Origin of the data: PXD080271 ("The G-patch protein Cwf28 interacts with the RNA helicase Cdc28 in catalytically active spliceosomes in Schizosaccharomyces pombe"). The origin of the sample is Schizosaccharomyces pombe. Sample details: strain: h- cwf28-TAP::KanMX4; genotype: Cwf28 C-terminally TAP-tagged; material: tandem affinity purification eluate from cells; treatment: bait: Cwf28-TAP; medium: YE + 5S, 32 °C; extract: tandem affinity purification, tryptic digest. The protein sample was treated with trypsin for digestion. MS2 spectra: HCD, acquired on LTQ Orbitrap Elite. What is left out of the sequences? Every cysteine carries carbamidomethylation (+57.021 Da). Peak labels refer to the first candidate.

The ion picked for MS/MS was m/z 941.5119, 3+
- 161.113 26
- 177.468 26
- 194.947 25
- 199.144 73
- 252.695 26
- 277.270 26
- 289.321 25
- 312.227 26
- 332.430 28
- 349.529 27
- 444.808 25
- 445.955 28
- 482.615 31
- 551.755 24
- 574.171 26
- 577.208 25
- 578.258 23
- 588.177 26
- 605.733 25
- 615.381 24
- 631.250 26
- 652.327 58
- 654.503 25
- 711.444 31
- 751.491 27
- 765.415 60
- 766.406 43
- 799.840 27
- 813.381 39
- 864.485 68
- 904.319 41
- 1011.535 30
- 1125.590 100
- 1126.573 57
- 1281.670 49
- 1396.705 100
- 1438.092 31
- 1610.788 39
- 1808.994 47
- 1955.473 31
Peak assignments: y13 (1396.705); y10 (1125.590); b2 (199.144); y8 (864.485); y7 (765.415); y6 (652.327); y12 (1281.670); b7 (711.444); y9 (1011.535); b3 (312.227)
Interpretation: VVLATNIAETSITIDGVNFVIDSGFVK
Match probability: 90%
Modifications: none
Matched intensity: 40%
Backbone bonds with an ion: 10 of 26
Source protein: Pre-mRNA-splicing factor ATP-dependent RNA helicase-like protein cdc28 (cdc28, Q10752)
Residues: 689-715
Protein's organism: Schizosaccharomyces pombe
Observed mass: 2821.514 Da